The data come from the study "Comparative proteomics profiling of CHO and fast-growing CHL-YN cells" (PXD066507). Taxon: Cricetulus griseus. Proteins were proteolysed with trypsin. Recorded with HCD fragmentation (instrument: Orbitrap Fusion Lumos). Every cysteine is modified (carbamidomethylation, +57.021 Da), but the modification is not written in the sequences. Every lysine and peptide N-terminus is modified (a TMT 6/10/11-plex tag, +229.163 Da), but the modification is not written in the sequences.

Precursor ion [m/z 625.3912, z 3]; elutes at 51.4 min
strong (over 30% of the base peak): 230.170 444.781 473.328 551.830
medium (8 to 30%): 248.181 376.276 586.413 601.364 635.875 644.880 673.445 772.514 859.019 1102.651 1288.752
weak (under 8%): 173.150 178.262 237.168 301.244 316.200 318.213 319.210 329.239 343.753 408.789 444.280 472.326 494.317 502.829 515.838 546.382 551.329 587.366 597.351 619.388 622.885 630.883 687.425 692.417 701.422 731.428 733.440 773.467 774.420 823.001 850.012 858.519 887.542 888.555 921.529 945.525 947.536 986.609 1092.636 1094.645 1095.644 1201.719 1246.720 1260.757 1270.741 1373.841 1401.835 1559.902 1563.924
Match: VKSDVDVSLPK
Confidence: high, 99%
Mass error: +1.3 ppm | Share of listed intensity explained: 78% | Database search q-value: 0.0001 | Observed mass: 1873.152 Da | Stretches of unproven order: S3-D4
Identified fragments: 376.276 = y1, 473.328 = y2, 237.168 = y2++, 586.413 = y3, 673.445 = y4, 772.514 = y5, 887.542 = y6, 986.609 = y7, 773.467 = y10++, 329.239 = b1, 343.753 = b2++, 888.555 = b4, 444.781 = b4++, 494.317 = b5++, 1102.651 = b6, 551.830 = b6++, 1201.719 = b7, 601.364 = b7++, 1288.752 = b8, 644.880 = b8++, 1401.835 = b9, 701.422 = b9++, 1270.741 = b8-H2O, 635.875 = b8-H2O++, 692.417 = b9-H2O++, 301.244 = a1, 1260.757 = a8, 1373.841 = a9, 619.388 = prec-H2O+++, 230.170 = tag ion